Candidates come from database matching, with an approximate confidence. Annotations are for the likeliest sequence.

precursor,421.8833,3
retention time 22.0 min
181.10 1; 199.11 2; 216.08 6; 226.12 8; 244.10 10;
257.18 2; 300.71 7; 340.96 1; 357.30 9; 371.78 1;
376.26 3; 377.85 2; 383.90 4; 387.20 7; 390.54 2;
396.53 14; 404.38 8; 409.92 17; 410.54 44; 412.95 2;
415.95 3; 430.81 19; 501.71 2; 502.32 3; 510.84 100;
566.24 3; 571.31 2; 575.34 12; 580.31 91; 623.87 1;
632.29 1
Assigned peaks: 216.08 a2 | 226.12 b2-H2O | 244.10 b2 | 300.71 y3^2 | 357.30 y4^2 | 387.20 b3-NH3 | 404.38 b3 | 415.95 parent-H2O^3 | 430.81 y5^2 | 510.84 y6^2 | 575.34 y7^2
Leading candidate: NEC(cam)FLSHK(tmt) - 0.99
Molecular formula: C52[13C]4H87N14[15N]O16S | Explained intensity: 49% | Bond coverage: 5 of 7 | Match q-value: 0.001 | From protein: Albumin (ALB, P02769) | Location: 123-130 | Taxon: Bos taurus | Measured neutral mass: 1262.628 Da | Order not shown by the fragments: S6-K8

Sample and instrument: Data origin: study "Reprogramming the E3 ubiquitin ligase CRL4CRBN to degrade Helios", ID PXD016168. The sample derives from Homo sapiens. The sample: run type: fraction series; strain: Jurkat; material: cells; health: T-cell acute lymphoblastic leukemia cell line; time: 4 hours; tmt channels: vehicle (DMSO) x3, ALV1 1 µM, ALV2 1 µM; fraction: 5. Proteolytic enzyme: trypsin. Measured on Orbitrap Fusion Lumos (CID). Fragment m/z values are accurate only to about 0.5.